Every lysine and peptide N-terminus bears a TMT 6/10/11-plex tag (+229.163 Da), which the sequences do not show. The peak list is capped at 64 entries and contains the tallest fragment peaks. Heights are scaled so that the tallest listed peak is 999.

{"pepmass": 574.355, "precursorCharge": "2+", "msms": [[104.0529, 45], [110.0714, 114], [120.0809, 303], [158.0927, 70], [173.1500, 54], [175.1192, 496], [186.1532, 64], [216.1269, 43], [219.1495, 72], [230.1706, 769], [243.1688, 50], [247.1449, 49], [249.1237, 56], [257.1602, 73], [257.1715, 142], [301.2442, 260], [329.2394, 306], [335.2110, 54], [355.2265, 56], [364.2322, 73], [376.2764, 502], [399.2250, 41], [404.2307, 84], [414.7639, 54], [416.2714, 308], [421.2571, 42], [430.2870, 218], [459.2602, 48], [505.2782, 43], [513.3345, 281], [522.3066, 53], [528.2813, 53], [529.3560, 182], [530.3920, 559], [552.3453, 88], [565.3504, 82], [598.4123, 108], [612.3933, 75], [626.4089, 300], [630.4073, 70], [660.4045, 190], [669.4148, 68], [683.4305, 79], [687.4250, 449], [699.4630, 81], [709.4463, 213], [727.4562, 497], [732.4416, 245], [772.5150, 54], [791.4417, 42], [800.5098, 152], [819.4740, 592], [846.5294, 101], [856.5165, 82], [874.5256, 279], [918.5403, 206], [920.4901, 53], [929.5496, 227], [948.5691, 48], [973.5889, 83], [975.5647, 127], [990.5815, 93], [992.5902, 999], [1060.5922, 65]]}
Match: VSPLTFVR (confidence 99%)
Modifications: only the fixed ones | Matched intensity: 49% | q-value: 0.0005 | Neutral mass: 1146.695 Da | Order taken from the database: P3-L4
Fragment assignments: {"120.08": "immonium F", "158.09": "y1-NH3", "175.12": "y1", "230.17": "intact tag", "257.16": "y2-NH3", "301.24": "a1", "329.24": "b1", "399.23": "int(SPLT)", "404.23": "y3-NH3", "416.27": "b2", "421.26": "y3", "459.26": "int(PLTF)", "505.28": "y4-NH3", "522.31": "y4", "565.35": "p-H2O(2+)", "598.41": "a4", "626.41": "b4", "699.46": "a5", "709.45": "b5-H2O", "727.46": "b5", "732.44": "y6", "819.47": "y7", "846.53": "a6", "856.52": "b6-H2O", "874.53": "b6", "973.59": "b7"}

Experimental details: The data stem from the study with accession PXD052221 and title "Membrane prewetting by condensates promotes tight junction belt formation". Sample source (organism): Canis lupus familiaris. The sample: strain: MDCK-II. The sample was digested using trypsin. Instrument for these spectra: Orbitrap Fusion Lumos.